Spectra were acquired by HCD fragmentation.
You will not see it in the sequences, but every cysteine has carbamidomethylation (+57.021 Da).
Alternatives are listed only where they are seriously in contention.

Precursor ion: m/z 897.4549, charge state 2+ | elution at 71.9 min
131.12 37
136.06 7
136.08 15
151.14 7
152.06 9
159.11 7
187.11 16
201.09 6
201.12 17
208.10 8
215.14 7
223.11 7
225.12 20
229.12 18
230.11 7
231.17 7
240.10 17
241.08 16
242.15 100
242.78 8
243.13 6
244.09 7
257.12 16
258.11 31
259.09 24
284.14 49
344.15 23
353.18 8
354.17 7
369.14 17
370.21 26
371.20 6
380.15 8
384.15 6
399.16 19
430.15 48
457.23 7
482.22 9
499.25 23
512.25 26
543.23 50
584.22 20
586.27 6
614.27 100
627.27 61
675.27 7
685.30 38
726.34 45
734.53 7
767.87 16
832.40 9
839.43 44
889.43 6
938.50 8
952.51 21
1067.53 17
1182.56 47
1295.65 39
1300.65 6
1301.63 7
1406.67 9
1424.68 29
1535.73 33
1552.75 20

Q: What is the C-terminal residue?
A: Glutamine, Q.

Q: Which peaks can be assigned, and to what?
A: LD-CO internal 201.12, EL-CO internal 215.14, b2-NH3 225.12, LD internal 229.12, QE-CO internal 230.11, QE-H2O internal 240.10, b2 242.15, EL internal 243.13, QQ internal 257.12, QE internal 258.11, y2 284.14, LDD internal 344.15, b3-NH3 353.18, b3 370.21, y3 399.16, LDDL internal 457.23, b4-NH3 482.22, b4 499.25, y4 512.25, y5 627.27, y6 726.34, y13-H2O^2+ 767.87, y7 839.43, y8 952.51, y9 1067.53, y10 1182.56, y11 1295.65, y12-H2O 1406.67, y12 1424.68, y13-NH3 1535.73, y13 1552.75

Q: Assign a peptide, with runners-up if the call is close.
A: LQQELDDLLVDLDHQ - 90%

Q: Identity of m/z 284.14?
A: m/z 284.14 represents y2, namely the last 2 residues (HQ), charge 1+.

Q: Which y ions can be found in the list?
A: y2, y3, y4, y5, y6, y7, y8, y9, y10, y11, y12 and y13.

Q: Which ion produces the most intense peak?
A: The annotation at m/z 242.15 is b2, which stands for the first 2 residues (LQ), charge 1+.

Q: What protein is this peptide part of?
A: Myosin-9 (MYH9, P35579), residues 1418 to 1432.